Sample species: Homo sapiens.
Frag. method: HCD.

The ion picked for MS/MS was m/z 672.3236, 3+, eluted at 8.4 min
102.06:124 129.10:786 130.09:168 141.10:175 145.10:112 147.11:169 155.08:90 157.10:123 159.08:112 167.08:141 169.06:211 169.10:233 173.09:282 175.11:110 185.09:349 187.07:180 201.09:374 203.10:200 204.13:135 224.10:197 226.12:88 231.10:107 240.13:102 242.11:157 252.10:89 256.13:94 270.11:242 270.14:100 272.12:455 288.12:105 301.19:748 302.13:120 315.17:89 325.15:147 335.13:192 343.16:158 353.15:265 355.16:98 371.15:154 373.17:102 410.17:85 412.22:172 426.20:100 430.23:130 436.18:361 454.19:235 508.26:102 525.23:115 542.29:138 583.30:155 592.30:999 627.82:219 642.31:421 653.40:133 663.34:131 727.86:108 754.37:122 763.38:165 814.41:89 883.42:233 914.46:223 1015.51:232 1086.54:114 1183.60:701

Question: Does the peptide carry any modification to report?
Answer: Negative.

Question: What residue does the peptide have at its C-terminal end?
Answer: Lysine, K.

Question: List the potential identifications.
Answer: EGTTTAEAAPATGSKPDEPGK (99%)

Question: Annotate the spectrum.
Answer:
147.11 y1
204.13 y2
301.19 y3
430.23 y4
642.31 y6
914.46 y9
1015.51 y10
508.26 y10²⁺
1086.54 y11
1183.60 y12
592.30 y12²⁺
627.82 y13²⁺
663.34 y14²⁺
727.86 y15²⁺
763.38 y16²⁺
187.07 b2
288.12 b3
129.10 y1-H2O
130.09 y1-NH3
412.22 y4-H2O
583.30 y12-H2O²⁺
754.37 y16-H2O²⁺
169.06 b2-H2O
270.11 b3-H2O
371.15 b4-H2O
102.06 a1
159.08 a2
141.10 int(AP-CO)
145.10 int(TA-CO)
155.08 int(PG)
169.10 int(AP)
173.09 int(TA)
175.11 int(TT-CO)
185.09 int(TT-H2O)
201.09 int(AE)
203.10 int(TT)
240.13 int(AAP)
270.14 int(PAT)
272.12 int(AEA)
302.13 int(TAE)
343.16 int(AEAA)
373.17 int(TAEA)
542.29 int(PATGSK)

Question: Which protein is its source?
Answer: Neuromodulin (GAP43, P17677), residues 83 to 103.